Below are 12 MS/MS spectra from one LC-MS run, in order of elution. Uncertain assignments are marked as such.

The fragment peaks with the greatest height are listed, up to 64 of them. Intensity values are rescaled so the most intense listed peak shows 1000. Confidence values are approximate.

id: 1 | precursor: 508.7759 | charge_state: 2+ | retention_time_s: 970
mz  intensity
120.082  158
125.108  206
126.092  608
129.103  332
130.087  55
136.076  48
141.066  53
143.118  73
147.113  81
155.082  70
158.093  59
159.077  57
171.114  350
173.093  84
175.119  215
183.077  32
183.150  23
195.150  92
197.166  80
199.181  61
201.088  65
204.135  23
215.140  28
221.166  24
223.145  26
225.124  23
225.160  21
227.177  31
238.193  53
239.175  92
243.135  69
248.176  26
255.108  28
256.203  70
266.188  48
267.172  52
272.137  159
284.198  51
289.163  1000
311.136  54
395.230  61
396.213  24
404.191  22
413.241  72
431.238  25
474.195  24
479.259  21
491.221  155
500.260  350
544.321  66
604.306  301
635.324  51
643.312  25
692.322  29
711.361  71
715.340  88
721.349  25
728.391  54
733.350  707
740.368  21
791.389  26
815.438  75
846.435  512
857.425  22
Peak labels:
  143.118 a1
  158.093 y1-17
  171.114 b1
  175.119 y1
  215.140 LE-28 internal
  225.124 LE-18 internal
  243.135 LE internal
  256.203 a2
  266.188 b2-18
  267.172 b2-17
  272.137 y2-17
  284.198 b2
  289.163 y2
  395.230 b3-18
  396.213 b3-17
  404.191 y3
  413.241 b3
  474.195 y4-17
  491.221 y4
  500.260 p-17^2
  604.306 y5
  711.361 b6-17
  715.340 y6-18
  728.391 b6
  733.350 y6
  846.435 y7
Peptide: [Acetyl]-KLELSDNR 90%

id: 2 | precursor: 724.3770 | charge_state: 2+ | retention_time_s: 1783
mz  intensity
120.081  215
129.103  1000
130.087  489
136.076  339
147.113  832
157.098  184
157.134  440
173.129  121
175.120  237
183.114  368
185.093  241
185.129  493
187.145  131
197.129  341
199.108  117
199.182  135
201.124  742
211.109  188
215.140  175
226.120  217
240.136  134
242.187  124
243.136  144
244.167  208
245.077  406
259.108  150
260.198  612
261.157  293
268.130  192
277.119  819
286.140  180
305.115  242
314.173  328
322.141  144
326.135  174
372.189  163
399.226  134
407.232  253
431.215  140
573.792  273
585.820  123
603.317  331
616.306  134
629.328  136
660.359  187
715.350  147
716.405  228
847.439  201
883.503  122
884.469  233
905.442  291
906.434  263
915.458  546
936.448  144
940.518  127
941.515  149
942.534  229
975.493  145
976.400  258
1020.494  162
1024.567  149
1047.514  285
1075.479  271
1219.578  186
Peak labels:
  129.103 y1-18
  130.087 y1-17
  136.076 imm. Y
  147.113 y1
  242.187 y2-18
  260.198 y2
  277.119 a2
  286.140 ADV internal
  305.115 b2
  399.226 ADVI internal
  976.400 b8
  1075.479 b9
Peptide: [Delta:H(2)C(2)]-DYQDNKADVILK 35%

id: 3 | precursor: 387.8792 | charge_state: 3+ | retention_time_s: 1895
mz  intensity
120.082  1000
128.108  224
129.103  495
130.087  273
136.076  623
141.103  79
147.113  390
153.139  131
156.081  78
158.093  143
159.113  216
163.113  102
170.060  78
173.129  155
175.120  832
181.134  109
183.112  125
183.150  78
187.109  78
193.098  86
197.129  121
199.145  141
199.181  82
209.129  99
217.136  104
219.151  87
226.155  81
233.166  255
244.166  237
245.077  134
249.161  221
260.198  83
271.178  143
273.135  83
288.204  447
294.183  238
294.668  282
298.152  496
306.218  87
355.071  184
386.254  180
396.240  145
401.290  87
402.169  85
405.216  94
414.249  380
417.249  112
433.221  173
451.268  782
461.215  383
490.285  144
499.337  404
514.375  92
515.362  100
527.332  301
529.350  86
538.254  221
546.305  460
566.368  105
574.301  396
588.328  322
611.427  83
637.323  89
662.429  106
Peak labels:
  136.076 imm. Y
  158.093 y1-17
  175.120 y1
  271.178 y2-17
  288.204 y2
  294.668 y4^2
  298.152 b2
  433.221 a3
  451.268 y3
  461.215 b3
  546.305 a4
  574.301 b4
  588.328 y4
Peptide: [Delta:H(2)C(2)]-RDYLHYIR 75%

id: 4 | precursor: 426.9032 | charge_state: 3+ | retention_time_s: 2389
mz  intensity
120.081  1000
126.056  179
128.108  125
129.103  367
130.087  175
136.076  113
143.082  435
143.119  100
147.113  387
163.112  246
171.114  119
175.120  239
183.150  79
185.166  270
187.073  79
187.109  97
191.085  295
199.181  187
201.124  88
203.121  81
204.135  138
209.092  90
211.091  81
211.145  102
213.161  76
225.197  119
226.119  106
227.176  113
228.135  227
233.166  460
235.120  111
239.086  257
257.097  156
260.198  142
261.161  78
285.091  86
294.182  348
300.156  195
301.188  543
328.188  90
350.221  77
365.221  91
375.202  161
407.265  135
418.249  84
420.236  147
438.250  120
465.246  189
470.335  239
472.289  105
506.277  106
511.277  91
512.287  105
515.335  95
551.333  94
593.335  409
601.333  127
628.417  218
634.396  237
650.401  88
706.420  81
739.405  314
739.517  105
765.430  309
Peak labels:
  129.103 y1-18
  130.087 y1-17
  147.113 y1
  187.109 y2-17
  204.135 y2
  285.091 b2-17
  301.188 y3
  420.236 y4-18
  438.250 y4
  551.333 y5
  650.401 y6
  765.430 y7
Peptide: [Delta:H(2)C(2)]-QM[Oxidation]VIDVLHPGK 85%

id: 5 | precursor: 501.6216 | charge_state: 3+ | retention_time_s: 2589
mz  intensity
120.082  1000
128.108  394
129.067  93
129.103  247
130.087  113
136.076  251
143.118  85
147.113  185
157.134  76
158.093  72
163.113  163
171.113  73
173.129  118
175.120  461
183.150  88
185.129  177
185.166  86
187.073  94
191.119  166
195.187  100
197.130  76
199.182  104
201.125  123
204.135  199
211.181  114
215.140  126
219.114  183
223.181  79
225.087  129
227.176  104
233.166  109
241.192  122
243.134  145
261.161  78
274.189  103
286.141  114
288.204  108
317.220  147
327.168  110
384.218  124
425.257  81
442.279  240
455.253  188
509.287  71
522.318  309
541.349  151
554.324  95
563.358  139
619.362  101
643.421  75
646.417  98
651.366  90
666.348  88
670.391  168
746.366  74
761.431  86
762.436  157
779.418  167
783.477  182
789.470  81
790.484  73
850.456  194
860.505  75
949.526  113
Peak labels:
  128.108 a1
  158.093 y1-17
  175.120 y1
  241.192 a2
  286.141 DAV internal
  384.218 b3
  425.257 y3
  455.253 b4
  522.318 y4
  554.324 b5
  651.366 y5
  779.418 y6
  850.456 y7
  949.526 y8
Peptide: [Acetyl]-ILDAVVAQEPLHR 85%

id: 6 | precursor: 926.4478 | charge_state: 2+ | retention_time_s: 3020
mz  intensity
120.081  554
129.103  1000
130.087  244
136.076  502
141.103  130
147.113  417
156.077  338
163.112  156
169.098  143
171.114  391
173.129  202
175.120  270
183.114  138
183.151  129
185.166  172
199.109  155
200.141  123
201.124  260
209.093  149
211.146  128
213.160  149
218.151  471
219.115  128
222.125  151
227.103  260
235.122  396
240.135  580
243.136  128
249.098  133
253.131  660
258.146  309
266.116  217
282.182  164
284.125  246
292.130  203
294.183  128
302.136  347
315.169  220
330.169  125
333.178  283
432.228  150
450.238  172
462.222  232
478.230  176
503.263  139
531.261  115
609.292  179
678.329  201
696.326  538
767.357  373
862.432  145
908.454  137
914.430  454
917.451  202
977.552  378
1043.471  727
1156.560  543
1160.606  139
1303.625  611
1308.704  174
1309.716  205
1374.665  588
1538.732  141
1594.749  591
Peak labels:
  120.081 imm. F
  129.103 y1-18
  130.087 y1-17
  136.076 imm. Y
  147.113 y1
  200.141 y2-18
  201.124 y2-17
  218.151 y2
  219.115 AF internal
  240.135 b2-18
  243.136 IE internal
  258.146 b2
  292.130 GYA internal
  315.169 b3
  333.178 y3
  450.238 a4
  462.222 y4
  478.230 b4
  531.261 b5-18
  609.292 y5
  678.329 b6-18
  767.357 y7
  914.430 y8
  917.451 p-18^2
  1043.471 y9
  1156.560 b10
  1303.625 y11
  1374.665 y12
  1594.749 y14
Peptide: [Acetyl]-SKGYAFIEFASFEDAK 85%

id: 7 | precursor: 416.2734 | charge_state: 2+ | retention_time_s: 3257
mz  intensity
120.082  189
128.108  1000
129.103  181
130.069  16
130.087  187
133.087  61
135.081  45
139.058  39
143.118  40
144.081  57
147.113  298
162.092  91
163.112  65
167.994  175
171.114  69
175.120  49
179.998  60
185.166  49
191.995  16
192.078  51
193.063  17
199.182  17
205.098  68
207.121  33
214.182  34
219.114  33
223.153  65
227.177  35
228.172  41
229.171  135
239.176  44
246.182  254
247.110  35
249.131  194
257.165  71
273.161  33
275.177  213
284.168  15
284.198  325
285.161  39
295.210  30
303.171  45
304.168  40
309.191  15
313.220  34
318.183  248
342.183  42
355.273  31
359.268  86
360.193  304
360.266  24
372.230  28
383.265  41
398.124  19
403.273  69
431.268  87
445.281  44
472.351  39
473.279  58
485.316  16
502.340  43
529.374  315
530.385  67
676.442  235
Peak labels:
  120.082 imm. F
  128.108 a1
  129.103 y1-18
  130.087 y1-17
  143.118 GL-28 internal
  147.113 y1
  171.114 GL internal
  199.182 LL-28 internal
  205.098 FG internal
  227.177 LL internal
  228.172 y2-18
  246.182 y2
  275.177 a2
  284.198 GLL internal
  285.161 b2-18
  303.171 b2
  318.183 FGL internal
  342.183 b3-18
  359.268 y3
  360.193 b3
  383.265 GLLV internal
  431.268 FGLL internal
  445.281 a4
  472.351 y4
  473.279 b4
  529.374 y5
  676.442 y6
Peptide: [Acetyl]-LFGLLVK 90%

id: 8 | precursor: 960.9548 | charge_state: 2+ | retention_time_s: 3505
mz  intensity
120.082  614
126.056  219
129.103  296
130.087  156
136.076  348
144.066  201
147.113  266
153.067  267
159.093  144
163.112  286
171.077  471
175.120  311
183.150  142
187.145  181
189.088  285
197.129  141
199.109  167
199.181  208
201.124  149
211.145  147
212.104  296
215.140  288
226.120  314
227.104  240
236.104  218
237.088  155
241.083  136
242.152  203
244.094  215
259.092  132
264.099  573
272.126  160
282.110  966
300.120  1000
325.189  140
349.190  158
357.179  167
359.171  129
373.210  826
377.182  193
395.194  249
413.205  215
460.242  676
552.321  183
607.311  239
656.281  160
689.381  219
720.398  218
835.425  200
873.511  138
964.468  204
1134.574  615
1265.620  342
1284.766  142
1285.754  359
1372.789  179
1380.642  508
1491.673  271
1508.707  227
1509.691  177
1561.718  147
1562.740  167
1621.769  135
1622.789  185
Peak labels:
  120.082 imm. F
  129.103 y1-18
  130.087 y1-17
  144.066 a1
  147.113 y1
  199.109 PE-28 internal
  227.104 PE internal
  242.152 QL internal
  244.094 QD internal
  272.126 a2
  282.110 b2-18
  300.120 b2
  357.179 LQD internal
  373.210 y3
  395.194 b3-18
  413.205 b3
  460.242 y4
  607.311 y5
  720.398 y6
  835.425 y7
  964.468 y8
  1134.574 y10
  1265.620 y11
  1380.642 y12
  1491.673 y13-17
  1508.707 y13
Peptide: [Acetyl]-EQLQDMGLEDLFSPEK 70%

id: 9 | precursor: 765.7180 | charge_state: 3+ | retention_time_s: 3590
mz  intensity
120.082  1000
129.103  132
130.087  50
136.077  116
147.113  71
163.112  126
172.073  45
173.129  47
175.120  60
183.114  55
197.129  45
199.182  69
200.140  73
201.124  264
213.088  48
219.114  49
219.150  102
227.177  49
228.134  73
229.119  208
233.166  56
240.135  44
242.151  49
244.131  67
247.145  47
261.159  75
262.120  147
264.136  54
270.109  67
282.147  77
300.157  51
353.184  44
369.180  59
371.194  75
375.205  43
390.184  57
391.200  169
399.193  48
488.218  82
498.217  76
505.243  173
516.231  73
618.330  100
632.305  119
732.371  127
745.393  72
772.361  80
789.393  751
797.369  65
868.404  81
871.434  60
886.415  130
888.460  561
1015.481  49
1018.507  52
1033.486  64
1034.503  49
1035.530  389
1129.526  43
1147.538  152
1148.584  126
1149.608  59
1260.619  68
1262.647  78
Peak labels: no ion series assigned
Peptide: none found

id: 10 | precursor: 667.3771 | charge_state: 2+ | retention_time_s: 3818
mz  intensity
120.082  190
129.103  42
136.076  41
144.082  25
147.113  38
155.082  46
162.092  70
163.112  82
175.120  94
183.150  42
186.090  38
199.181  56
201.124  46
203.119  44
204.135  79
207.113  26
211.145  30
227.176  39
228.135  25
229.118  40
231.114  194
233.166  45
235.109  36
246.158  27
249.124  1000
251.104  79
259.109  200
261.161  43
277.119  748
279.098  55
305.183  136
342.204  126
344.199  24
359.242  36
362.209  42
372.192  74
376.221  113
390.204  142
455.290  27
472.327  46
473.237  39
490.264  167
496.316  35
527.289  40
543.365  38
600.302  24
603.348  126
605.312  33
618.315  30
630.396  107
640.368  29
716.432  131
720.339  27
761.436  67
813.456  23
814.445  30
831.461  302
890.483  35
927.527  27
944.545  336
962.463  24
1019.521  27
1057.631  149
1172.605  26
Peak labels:
  120.082 imm. F
  129.103 y1-18
  147.113 y1
  186.090 NA internal
  199.181 LL-28 internal
  201.124 LD-28 internal
  204.135 y2
  227.176 LL internal
  228.135 LN internal
  229.118 LD internal
  233.166 FL-28 internal
  249.124 a2
  259.109 b2-18
  261.161 FL internal
  277.119 b2
  305.183 y3
  342.204 LLD internal
  362.209 a3
  372.192 b3-18
  376.221 y4
  390.204 b3
  455.290 LLDL internal
  473.237 y5-17
  490.264 y5
  600.302 b5-18
  603.348 y6
  618.315 b5
  716.432 y7
  813.456 y8-18
  831.461 y8
  927.527 y9-17
  944.545 y9
  1057.631 y10
Peptide: [Acetyl]-SFLLDLLNATGK 80%

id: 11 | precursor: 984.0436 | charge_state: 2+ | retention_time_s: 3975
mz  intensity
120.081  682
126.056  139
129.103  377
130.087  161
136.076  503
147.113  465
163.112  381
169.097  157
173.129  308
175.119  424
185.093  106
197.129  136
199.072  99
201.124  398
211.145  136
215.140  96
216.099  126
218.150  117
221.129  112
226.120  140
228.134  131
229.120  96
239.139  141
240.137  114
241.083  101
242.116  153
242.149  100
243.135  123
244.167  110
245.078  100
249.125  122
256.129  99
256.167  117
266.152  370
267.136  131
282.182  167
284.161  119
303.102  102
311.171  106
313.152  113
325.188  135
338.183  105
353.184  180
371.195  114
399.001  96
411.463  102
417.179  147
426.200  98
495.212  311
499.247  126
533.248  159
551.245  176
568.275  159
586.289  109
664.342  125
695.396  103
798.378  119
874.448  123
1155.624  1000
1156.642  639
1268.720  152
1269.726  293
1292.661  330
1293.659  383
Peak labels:
  129.103 y1-18
  130.087 y1-17
  147.113 y1
  201.124 y2-17
  218.150 y2
  256.167 a2
  266.152 b2-18
  267.136 b2-17
  282.182 LPA internal
  284.161 b2
  353.184 b3-18
  371.195 b3
  499.247 b4
  533.248 y5
  568.275 b5-18
  586.289 b5
  874.448 y8
  1155.624 y11
  1268.720 y12
Peptide: [Acetyl]-QLSQSLLPAIVELAEDAK 90%

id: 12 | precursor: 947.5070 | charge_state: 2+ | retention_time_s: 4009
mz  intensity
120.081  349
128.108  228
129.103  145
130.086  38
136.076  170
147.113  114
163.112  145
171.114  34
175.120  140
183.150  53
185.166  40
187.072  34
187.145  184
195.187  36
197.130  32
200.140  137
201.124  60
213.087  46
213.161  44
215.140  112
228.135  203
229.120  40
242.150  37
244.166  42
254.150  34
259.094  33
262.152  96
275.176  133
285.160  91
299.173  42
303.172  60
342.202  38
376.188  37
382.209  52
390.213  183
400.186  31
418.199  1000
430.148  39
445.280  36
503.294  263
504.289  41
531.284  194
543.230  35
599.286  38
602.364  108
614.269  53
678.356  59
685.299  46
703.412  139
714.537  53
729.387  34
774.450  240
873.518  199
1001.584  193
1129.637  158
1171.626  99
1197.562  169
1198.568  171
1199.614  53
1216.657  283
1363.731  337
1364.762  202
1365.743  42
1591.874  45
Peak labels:
  120.081 imm. F
  128.108 a1
  171.114 VA internal
  175.120 y1
  185.166 VI-28 internal
  200.140 QV-28 internal
  201.124 TV internal
  213.161 VI internal
  228.135 QV internal
  229.120 DI internal
  242.150 IQ internal
  262.152 y2
  275.176 a2
  285.160 b2-18
  299.173 QVA internal
  303.172 b2
  376.188 FDI internal
  390.213 y3
  400.186 b3-18
  418.199 b3
  503.294 y4
  531.284 b4
  602.364 y5
  678.356 b5
  703.412 y6
  774.450 y7
  873.518 y8
  1001.584 y9
  1129.637 y10
  1363.731 y12
Peptide: [Acetyl]-LFDIFSQQVATVIQSR 85%

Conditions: Source organism: Homo sapiens. Affinity purification-mass spectrometry to identify proteins interacting with the m6A demethylase ALKBH5. HA-tagged ALKBH5 was expressed in human 293T cells, and nuclear extracts were purified with anti-HA antibody. Experimental condition: strain: HEK293T; material: nuclear extract; genotype: overexpression of HA-tagged ALKBH5; treatment: anti-HA affinity purification (bait HA-ALKBH5); medium: DMEM with 10% fetal bovine serum; extract: anti-HA immunoprecipitate, in-gel. Digestion: trypsin. Note that the data were acquired on Q Exactive with HCD fragmentation.